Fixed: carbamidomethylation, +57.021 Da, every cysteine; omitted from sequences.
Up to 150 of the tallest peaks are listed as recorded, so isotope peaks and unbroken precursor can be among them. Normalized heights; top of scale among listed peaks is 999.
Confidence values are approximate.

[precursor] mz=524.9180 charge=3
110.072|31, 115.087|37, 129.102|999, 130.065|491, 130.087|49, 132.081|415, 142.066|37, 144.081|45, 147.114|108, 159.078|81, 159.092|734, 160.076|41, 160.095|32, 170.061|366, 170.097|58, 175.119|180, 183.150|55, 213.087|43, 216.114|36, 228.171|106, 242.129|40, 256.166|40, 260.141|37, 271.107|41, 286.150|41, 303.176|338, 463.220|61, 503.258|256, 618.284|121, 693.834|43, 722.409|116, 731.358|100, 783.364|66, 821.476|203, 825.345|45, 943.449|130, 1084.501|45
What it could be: {"WTGERPDLDAEQR": "secure, 99%"}
Precursor mass error: -0.4 ppm
Share of listed intensity explained: 36%
Bond coverage: 6 of 12
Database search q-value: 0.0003
Annotated peaks: 159.092 (immonium W), 160.095 (immonium W iso1), 175.119 (y(1)), 260.141 (a(2)), 286.150 (y(2)-NH3), 303.176 (y(2)), 463.220 (y(8)-H2O^2+), 503.258 (y(4)), 618.284 (y(5)), 693.834 (y(12)^2+), 825.345 (b(7)-NH3), 943.449 (y(8))

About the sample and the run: Material from Microbacterium sp. was analysed. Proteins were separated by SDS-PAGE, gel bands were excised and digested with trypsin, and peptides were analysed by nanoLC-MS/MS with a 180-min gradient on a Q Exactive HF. Experimental condition: strain: HG3. Enzymatic digestion was performed using trypsin. These spectra were measured on Q Exactive HF.